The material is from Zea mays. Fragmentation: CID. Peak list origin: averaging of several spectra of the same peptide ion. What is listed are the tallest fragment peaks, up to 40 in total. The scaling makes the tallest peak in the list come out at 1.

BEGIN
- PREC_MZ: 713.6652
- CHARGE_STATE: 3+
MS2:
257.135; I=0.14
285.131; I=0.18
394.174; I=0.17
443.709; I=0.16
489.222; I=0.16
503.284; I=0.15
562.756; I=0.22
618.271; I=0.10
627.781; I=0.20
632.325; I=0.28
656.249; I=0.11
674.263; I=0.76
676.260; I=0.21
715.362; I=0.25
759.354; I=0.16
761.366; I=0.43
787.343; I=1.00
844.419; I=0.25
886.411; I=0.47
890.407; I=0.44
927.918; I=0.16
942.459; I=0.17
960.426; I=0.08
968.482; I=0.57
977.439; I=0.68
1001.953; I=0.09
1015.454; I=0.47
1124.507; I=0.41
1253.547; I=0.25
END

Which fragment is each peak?
a2 at 257.14 | b2 at 285.13 | b7(2+) at 394.17 | b8(2+) at 443.71 | y8(2+) at 489.22 | y4 at 503.28 | y9(2+) at 562.76 | y10-H2O(2+) at 618.27 | y5 at 632.33 | b6-H2O at 656.25 | b6 at 674.26 | a7 at 759.35 | y6 at 761.37 | b7 at 787.34 | b8 at 886.41 | y7 at 890.41 | y16(2+) at 927.92 | y8 at 977.44 | b9 at 1015.45 | y9 at 1124.51 | y10 at 1253.55

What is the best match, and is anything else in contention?
HFC[Carbamidomethyl]GTALVEFSEEEEAKR [firm, 99%]

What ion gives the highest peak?
Ion b7 is the peak at m/z 787.343: the first 7 residues (HFCGTAL), charge 1+.